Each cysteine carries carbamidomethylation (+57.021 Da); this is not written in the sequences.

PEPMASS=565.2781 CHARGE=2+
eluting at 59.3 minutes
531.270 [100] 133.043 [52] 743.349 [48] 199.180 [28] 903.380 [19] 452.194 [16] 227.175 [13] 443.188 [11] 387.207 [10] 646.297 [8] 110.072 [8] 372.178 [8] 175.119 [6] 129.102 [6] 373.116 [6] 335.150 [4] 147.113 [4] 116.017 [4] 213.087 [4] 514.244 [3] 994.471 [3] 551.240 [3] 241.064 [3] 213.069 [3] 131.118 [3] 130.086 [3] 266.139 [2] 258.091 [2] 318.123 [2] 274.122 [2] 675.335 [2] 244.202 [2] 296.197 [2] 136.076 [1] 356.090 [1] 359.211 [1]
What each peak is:
- 175.119: y1 +R
- 335.150: y2 +C
- 531.270: y4 +PV
- 266.139: y4²⁺
- 646.297: y5 +D
- 743.349: y6 +P
- 372.178: y6²⁺
- 903.380: y7 +C
- 452.194: y7²⁺
- 227.175: b2 +LL
- 387.207: b3 +C
- 318.123: y2-NH3
- 514.244: y4-NH3
- 443.188: y7-H2O²⁺
- 199.180: a2
- 359.211: a3
- 213.087: PD internal
- 258.091: CP internal
- 274.122: LC internal
- 373.116: CPD internal
- 133.043: imm C(cam)
Best match: LLCPDPVCR (prob. 99%)
Modifications: only the fixed ones | Formula: C47H80N14O14S2 | Calculated mass: 1128.5420 Da | Explained intensity: 88% | Bonds covered: 6 of 8 | Residues the ladder does not order: P6-V7

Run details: Sample organism: Homo sapiens. Sample conditions: material: ejaculated spermatozoa. Digestion was done with trypsin. Note that fragmentation was by HCD.